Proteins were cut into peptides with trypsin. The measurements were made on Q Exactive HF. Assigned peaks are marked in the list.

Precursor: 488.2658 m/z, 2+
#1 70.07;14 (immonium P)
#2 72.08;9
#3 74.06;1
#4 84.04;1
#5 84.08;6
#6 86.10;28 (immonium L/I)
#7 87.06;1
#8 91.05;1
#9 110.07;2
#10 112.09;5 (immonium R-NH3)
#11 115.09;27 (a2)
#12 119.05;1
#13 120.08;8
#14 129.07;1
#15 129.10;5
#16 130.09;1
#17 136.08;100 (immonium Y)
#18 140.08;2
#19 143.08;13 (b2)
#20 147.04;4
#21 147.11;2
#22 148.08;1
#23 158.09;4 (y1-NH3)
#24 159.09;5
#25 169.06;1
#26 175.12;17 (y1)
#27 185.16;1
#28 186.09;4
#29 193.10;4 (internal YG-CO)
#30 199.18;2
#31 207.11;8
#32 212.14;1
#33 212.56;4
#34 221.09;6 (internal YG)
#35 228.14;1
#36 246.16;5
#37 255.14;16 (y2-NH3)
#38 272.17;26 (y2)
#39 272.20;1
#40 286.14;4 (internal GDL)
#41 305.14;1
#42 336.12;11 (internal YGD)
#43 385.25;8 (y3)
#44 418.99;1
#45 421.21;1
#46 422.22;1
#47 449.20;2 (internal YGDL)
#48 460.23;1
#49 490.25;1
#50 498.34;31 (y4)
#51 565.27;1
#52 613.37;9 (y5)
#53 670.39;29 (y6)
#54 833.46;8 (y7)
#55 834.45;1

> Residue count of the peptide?
Number of residues: 9.

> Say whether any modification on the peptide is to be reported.
No modifications to list.

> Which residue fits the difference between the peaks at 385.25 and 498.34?
The residue matching the gap of 113.09 is leucine or isoleucine (L/I), residue mass 113.08.

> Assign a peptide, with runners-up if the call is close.
1. AAYGDLIPR - firm, 99%

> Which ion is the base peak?
It is immonium Y at m/z 136.08: the immonium ion of tyrosine.